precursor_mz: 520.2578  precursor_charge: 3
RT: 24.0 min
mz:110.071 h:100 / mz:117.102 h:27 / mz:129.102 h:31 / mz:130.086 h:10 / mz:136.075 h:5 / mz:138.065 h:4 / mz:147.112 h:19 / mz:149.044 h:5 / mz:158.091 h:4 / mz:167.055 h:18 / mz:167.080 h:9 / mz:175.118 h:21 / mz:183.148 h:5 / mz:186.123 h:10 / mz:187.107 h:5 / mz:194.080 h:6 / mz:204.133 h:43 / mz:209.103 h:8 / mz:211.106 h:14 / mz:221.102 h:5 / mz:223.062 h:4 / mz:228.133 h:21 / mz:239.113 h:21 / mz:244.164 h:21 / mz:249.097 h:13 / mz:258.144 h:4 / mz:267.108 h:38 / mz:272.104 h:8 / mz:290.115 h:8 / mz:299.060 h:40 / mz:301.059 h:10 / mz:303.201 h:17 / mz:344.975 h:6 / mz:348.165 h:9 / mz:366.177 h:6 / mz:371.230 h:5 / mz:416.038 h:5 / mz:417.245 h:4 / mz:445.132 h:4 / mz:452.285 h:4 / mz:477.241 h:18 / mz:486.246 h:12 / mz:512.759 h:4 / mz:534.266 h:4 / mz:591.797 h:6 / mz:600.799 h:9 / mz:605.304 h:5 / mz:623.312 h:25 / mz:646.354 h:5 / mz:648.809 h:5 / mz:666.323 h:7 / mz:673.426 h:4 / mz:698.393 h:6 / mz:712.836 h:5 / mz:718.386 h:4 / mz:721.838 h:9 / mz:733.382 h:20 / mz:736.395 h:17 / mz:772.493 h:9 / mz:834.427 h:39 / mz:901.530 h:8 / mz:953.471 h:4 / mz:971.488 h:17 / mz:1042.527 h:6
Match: VQMSAAHTSTQLER [99%]
Molecular formula: C63H107N21O23S
Calculated monoisotopic mass: 1557.7569 Da
Precursor error: -3.4 ppm
Bonds covered: 9 of 13
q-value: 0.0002
From protein: 2-amino-3-ketobutyrate coenzyme A ligase (kbl, A0A0K2GJ14)
Location: 367-380
Identified fragments: y1 (175.118); y3 (417.245); y5 (646.354); y6 (733.382); y7 (834.427); y8 (971.488); y8^2 (486.246); y9 (1042.527); y11^2 (600.799); y12^2 (666.323); b2 (228.133); y1-17 (158.091); y8-18 (953.471); y8-18^2 (477.241); y9-18^2 (512.759); y11-18^2 (591.797); y13-17^2 (721.838); b2-17 (211.106); internal MSA-18 (272.104); internal MSA (290.115); immonium H (110.071)

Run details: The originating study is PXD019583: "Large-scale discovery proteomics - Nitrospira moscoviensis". The analysed material came from Nitrospira moscoviensis. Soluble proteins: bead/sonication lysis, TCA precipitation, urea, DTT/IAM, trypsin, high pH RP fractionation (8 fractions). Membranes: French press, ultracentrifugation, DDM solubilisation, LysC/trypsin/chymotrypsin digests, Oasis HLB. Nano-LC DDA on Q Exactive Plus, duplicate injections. Sample conditions: run type: fraction series; strain: M-1; genome: NZ_CP011801.1; material: cells; medium: NOB mineral salts medium with nitrite; setting: membrane bioreactor, steady state; extract: soluble protein fraction, high pH reversed-phase fractionated; fraction: high pH fraction 3. The digest was prepared with trypsin.